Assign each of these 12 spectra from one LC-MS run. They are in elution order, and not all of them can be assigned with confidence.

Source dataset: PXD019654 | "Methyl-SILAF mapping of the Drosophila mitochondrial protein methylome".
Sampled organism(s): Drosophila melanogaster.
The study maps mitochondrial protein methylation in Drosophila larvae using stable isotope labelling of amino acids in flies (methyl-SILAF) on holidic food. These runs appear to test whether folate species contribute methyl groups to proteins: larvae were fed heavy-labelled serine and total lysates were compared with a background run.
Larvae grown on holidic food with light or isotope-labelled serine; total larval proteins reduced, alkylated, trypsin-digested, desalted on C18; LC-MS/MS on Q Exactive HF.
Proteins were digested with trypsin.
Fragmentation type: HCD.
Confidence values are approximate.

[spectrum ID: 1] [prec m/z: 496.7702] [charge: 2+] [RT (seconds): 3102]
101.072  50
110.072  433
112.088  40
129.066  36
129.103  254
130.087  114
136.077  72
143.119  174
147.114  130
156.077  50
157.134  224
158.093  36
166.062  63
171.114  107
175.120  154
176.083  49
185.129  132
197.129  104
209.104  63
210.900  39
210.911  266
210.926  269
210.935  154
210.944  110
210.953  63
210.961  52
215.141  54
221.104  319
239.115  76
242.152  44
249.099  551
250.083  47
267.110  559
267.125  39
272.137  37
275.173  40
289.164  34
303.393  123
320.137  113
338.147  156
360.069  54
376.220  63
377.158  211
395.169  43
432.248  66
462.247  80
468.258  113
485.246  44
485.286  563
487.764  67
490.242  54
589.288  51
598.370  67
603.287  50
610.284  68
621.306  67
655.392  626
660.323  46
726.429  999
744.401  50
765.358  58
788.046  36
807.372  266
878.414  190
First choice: EHAGLPVNR, probability 99%
Peak identities: 101.072 = int. AG-CO, 110.072 = imm. H, 112.088 = imm. R-NH3, 129.066 = int. AG, 143.119 = int. GL-CO, 158.093 = y1-NH3, 171.114 = int. GL, 175.120 = y1, 197.129 = int. PV, 209.104 = int. HA, 239.115 = a2, 242.152 = int. AGL, 249.099 = b2-H2O, 267.110 = b2, 272.137 = y2-NH3, 289.164 = y2, 320.137 = b3-H2O, 338.147 = b3, 377.158 = b4-H2O, 395.169 = b4, 432.248 = y8 2+, 468.258 = y4-NH3, 485.286 = y4, 487.764 = prec-H2O 2+, 490.242 = b5-H2O, 598.370 = y5, 655.392 = y6, 726.429 = y7

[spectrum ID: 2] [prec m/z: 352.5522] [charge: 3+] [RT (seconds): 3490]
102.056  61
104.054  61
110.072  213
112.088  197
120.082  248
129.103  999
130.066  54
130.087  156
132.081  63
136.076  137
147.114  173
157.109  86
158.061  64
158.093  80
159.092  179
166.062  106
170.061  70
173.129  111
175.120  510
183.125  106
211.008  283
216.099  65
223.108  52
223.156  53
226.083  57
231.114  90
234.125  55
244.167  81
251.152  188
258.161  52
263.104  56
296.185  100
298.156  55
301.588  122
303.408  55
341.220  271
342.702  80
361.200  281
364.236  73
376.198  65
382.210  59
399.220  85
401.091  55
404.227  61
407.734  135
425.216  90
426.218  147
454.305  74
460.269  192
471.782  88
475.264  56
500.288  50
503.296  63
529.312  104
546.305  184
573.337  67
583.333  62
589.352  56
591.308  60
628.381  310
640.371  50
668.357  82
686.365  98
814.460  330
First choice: LKWLS[Dehydrated]ISAR, probability 40%; or LKWLSIS[Dehydrated]AR, probability 35%; or LKKM[Oxidation]PTPPK, probability 10%
Peak identities under the best match: 112.088 = imm. R-NH3, 157.109 = y1-H2O, 158.093 = y1-NH3, 159.092 = imm. W, 175.120 = y1, 399.220 = y7-NH3 2+, 407.734 = y7 2+, 471.782 = y8 2+, 628.381 = y6, 814.460 = y7

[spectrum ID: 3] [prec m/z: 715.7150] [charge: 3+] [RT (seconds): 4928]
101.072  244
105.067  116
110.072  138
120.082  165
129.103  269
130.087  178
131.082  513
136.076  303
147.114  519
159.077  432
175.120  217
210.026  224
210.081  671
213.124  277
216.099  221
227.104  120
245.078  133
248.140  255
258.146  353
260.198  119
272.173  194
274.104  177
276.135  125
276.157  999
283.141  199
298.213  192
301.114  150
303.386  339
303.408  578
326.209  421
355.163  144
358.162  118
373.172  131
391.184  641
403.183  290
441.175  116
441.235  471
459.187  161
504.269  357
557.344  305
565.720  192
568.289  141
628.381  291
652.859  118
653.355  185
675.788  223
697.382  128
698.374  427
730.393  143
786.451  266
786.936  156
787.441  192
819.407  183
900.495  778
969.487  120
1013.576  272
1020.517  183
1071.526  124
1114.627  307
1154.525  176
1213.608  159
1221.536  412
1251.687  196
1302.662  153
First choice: SADGQILHAHTINGTATAIPR isolated at M+1, probability 99%
Peak identities: 101.072 = imm. Q, 110.072 = imm. H, 131.082 = a2, 159.077 = b2, 175.120 = y1, 272.173 = y2, 274.104 = b3, 301.114 = int. DGQ, 441.175 = b5-H2O, 459.187 = b5, 557.344 = y5, 628.381 = y6, 652.859 = y13-H2O 2+, 653.355 = y13-NH3 2+, 730.393 = y14 2+, 786.451 = y8, 786.936 = y15 2+, 787.441 = y15 2+ isotope, 900.495 = y9, 1013.576 = y10, 1114.627 = y11, 1251.687 = y12

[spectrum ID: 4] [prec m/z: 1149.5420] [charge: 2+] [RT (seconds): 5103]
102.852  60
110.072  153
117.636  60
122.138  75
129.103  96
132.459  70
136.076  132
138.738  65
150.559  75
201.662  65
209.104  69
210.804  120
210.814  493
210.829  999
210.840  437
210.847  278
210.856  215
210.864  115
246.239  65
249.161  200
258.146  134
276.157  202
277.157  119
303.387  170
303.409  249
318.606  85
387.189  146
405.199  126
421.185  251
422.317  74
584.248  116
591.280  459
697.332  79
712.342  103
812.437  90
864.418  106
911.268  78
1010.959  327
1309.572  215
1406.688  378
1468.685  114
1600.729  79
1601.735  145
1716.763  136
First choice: IYPAHDYKGQMESSVWEEK isolated at M+1, probability 90%
Peak identities: 110.072 = imm. H, 129.103 = y1-H2O, 136.076 = imm. Y, 249.161 = a2, 258.146 = y2-H2O, 276.157 = y2, 277.157 = b2, 387.189 = y3-H2O, 405.199 = y3, 421.185 = int. PAHD, 584.248 = int. PAHDY, 591.280 = y4, 697.332 = b6, 712.342 = int. PAHDYK, 864.418 = y7, 1010.959 = y17 2+, 1309.572 = y11, 1600.729 = y13, 1601.735 = y13 isotope

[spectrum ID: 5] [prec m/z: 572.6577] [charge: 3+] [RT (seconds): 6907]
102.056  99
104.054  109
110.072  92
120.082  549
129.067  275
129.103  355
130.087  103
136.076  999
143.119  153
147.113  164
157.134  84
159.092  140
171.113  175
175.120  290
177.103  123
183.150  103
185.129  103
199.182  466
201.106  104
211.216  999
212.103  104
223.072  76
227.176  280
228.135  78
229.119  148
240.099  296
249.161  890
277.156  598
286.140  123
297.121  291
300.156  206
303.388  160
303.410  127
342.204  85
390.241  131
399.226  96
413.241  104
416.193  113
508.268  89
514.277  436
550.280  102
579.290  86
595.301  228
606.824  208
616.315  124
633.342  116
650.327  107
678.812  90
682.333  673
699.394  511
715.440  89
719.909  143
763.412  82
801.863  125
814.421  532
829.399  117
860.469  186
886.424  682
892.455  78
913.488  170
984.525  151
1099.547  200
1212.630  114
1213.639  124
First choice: IYLILDAVDGKPNQR isolated at M+1, probability 99%
Peak identities: 136.076 = imm. Y, 175.120 = y1, 249.161 = a2, 277.156 = b2, 286.140 = int. DAV, 300.156 = int. LDA, 342.204 = int. ILD, 390.241 = b3, 399.226 = int. LDAV, 413.241 = int. ILDA, 514.277 = y4, 550.280 = y10 2+, 606.824 = y11 2+, 699.394 = y6, 719.909 = y13 2+, 814.421 = y7, 913.488 = y8, 984.525 = y9, 1099.547 = y10, 1212.630 = y11, 1213.639 = y11 isotope

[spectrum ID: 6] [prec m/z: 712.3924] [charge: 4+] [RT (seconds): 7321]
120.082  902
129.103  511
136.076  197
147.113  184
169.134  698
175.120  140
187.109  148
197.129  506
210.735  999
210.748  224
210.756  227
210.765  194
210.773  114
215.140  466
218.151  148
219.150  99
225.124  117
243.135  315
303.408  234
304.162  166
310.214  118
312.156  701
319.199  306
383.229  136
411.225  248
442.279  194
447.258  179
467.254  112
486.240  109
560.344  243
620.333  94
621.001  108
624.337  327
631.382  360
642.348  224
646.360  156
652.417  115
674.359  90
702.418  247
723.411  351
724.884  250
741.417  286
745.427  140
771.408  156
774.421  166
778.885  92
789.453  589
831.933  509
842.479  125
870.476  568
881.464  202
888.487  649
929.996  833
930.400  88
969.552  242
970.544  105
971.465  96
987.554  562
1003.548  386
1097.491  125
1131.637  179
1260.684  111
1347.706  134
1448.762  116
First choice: ELGDKVVFVPVDVTSEKDVSAALQTAK isolated at M+1, probability 99%
Peak identities: 120.082 = imm. F, 129.103 = y1-H2O, 147.113 = y1, 169.134 = int. VP-CO, 187.109 = int. VS, 197.129 = int. VP, 215.140 = a2, 218.151 = y2, 225.124 = b2-H2O, 243.135 = b2, 312.156 = int. PVD, 319.199 = y3, 411.225 = int. VPVD, 447.258 = y4, 560.344 = y5, 620.333 = y18 3+, 624.337 = b6-H2O, 631.382 = y6, 642.348 = b6, 674.359 = y13 2+, 702.418 = y7, 723.411 = b7-H2O, 724.884 = y14 2+, 741.417 = b7, 774.421 = y15 2+, 789.453 = y8, 831.933 = y16 2+, 870.476 = b8-H2O, 881.464 = y17 2+, 888.487 = b8, 929.996 = y18 2+, 969.552 = b9-H2O, 987.554 = b9, 1003.548 = y10, 1131.637 = y11, 1260.684 = y12, 1347.706 = y13, 1448.762 = y14

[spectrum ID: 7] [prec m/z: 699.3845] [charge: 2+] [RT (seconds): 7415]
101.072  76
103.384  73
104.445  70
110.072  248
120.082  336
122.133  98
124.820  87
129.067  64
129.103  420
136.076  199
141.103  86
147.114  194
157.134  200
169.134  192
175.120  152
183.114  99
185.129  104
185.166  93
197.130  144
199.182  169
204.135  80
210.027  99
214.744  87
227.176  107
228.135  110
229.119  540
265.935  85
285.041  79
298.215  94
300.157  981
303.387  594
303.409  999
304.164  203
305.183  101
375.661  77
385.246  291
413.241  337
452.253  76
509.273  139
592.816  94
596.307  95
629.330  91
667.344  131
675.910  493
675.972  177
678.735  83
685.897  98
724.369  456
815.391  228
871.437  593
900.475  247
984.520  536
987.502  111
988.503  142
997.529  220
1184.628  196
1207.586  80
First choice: LDAIIFGASGFTGK isolated at M+1, probability 99%
Peak identities: 120.082 = imm. F, 129.103 = y1-H2O, 147.114 = y1, 204.135 = y2, 229.119 = b2, 298.215 = int. AII, 300.157 = b3, 305.183 = y3, 385.246 = a4, 413.241 = b4, 452.253 = y4, 509.273 = y5, 596.307 = y6, 667.344 = y7, 724.369 = y8, 871.437 = y9, 984.520 = y10

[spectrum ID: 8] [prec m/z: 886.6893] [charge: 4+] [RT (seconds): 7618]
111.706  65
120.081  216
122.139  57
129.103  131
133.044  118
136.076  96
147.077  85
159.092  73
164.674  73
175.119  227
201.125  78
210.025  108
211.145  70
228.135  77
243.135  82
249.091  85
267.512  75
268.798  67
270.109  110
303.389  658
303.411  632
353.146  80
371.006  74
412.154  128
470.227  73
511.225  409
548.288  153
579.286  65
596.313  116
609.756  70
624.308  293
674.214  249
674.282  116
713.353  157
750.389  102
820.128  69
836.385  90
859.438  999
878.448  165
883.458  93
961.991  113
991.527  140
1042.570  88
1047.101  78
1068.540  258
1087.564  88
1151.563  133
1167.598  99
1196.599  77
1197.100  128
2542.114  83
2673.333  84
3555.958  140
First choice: M[Oxidation]LKDFVQLC[Carbamidomethyl]PGDTVIQN[Deamidated]GANSAVGQAVHQLC[Carbamidomethyl]R, probability 40%; or M[Oxidation]LKDFVQLC[Carbamidomethyl]PGDTVIQNGANSAVGQAVHQLC[Carbamidomethyl]R isolated at M+1, probability 40%; or M[Oxidation]LKDFVQLC[Carbamidomethyl]PGDTVIQNGAN[Deamidated]SAVGQAVHQLC[Carbamidomethyl]R, probability 10%
The 1 Da shift has two readings: isotope or deamidation.
Peak identities under the best match: 120.081 = imm. F, 133.044 = imm. C(cam), 175.119 = y1, 228.135 = int. AVG, 270.109 = int. PGD, 470.227 = int. PGDTV, 713.353 = y5, 750.389 = b6, 878.448 = b7, 883.458 = y7, 991.527 = b8, 1068.540 = y9, 1087.564 = b9-CH4SO, 1151.563 = b9

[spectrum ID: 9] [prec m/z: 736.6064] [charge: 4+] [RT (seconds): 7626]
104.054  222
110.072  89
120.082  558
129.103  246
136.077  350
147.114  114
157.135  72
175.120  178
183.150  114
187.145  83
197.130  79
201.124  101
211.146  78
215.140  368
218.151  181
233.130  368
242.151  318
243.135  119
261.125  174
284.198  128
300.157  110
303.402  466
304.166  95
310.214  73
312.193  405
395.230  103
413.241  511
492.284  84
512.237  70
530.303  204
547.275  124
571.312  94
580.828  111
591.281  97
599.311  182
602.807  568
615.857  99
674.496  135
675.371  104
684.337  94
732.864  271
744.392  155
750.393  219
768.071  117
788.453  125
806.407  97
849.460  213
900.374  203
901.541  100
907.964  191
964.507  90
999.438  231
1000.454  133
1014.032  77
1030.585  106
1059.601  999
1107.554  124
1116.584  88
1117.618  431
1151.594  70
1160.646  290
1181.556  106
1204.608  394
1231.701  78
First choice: DSQDKYYVLSMFPYPSGNLHMGHVR isolated at M+2, probability 90%
Peak identities: 104.054 = imm. M, 110.072 = imm. H, 120.082 = imm. F, 136.077 = imm. Y, 175.120 = y1, 300.157 = y5 2+, 591.281 = b10-H2O 2+, 599.311 = y5, 602.807 = y11 2+, 684.337 = y12 2+, 732.864 = y13 2+, 806.407 = y14 2+, 849.460 = y7, 900.374 = b7, 999.438 = b8, 1107.554 = y10, 1181.556 = b10-H2O, 1204.608 = y11

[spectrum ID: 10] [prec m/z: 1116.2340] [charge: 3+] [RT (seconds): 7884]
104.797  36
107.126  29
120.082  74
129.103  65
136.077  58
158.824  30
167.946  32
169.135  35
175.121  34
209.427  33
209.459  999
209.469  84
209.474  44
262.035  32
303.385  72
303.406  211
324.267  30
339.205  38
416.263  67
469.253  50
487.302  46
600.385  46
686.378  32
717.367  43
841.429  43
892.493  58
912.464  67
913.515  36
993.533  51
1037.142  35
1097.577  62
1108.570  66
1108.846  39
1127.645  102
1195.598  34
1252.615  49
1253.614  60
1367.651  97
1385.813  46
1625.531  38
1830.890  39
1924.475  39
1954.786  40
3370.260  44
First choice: TKKDNVAGVTLPVFESYQDGSDTYELAGLAR isolated at M+2, probability 90%
Peak identities: 120.082 = imm. F, 136.077 = imm. Y, 175.121 = y1, 416.263 = y4, 487.302 = y5, 600.385 = y6, 892.493 = y8, 913.515 = b9, 993.533 = y9, 1108.570 = y10, 1127.645 = b11, 1195.598 = y11, 1252.615 = y12, 1253.614 = y12 isotope, 1367.651 = y13

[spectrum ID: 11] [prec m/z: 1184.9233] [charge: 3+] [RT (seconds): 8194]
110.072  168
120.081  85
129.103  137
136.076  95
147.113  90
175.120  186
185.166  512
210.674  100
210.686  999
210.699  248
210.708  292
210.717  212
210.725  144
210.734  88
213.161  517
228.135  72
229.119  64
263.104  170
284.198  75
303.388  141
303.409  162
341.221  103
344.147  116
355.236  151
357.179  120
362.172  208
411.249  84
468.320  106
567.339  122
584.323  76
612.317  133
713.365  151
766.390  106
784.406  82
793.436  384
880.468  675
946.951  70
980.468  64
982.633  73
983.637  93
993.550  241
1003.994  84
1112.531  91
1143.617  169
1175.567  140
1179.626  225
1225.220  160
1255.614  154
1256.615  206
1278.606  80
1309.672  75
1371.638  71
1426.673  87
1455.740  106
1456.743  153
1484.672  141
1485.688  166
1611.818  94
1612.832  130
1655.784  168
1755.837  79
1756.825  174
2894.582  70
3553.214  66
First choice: LVLDDGSASSATGDIHGNIDGVFEWISPEGVHVR isolated at M+3, probability 85%
Peak identities: 110.072 = imm. H, 120.081 = imm. F, 175.120 = y1, 185.166 = a2, 213.161 = b2, 344.147 = int. LDD, 411.249 = y3, 567.339 = y5, 793.436 = y7, 880.468 = y8, 993.550 = y9, 1112.531 = b23-H2O 2+, 1179.626 = y10, 1455.740 = y12, 1456.743 = y12 isotope

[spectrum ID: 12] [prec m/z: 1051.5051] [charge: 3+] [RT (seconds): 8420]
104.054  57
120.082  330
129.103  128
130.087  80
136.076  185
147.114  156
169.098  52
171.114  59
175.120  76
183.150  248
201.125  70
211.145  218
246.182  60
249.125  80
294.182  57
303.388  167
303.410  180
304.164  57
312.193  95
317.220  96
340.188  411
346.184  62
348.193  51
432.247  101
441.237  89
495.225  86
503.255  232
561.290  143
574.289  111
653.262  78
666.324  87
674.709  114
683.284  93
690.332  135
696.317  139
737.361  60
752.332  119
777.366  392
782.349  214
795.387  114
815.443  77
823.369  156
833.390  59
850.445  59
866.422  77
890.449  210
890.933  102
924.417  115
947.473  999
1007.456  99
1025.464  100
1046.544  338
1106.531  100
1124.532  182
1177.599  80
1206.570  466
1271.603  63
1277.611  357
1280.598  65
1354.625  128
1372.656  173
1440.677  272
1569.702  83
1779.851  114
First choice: MDYKDVATTVFTPLEYAC[Carbamidomethyl]VGLSEEDAVK isolated at M+1, probability 99%
Peak identities: 104.054 = imm. M, 120.082 = imm. F, 129.103 = y1-H2O, 130.087 = y1-NH3, 136.076 = imm. Y, 147.114 = y1, 171.114 = int. VA, 183.150 = int. PL-CO, 201.125 = int. TV, 211.145 = int. PL, 246.182 = y2, 249.125 = int. FT, 294.182 = int. TPL-H2O, 312.193 = int. TPL, 317.220 = y3, 340.188 = int. PLE, 348.193 = int. TVF, 432.247 = y4, 441.237 = int. TPLE, 503.255 = int. PLEY, 561.290 = y5, 574.289 = int. PLEYA, 653.262 = b5, 690.332 = y6, 752.332 = b6, 777.366 = y7, 823.369 = b7, 833.390 = y15-NH3 2+, 890.449 = y8, 924.417 = b8, 947.473 = y9, 1007.456 = b9-H2O, 1025.464 = b9, 1046.544 = y10, 1106.531 = b10-H2O, 1124.532 = b10, 1206.570 = y11, 1271.603 = b11, 1277.611 = y12, 1372.656 = b12, 1440.677 = y13, 1569.702 = y14, 1779.851 = y16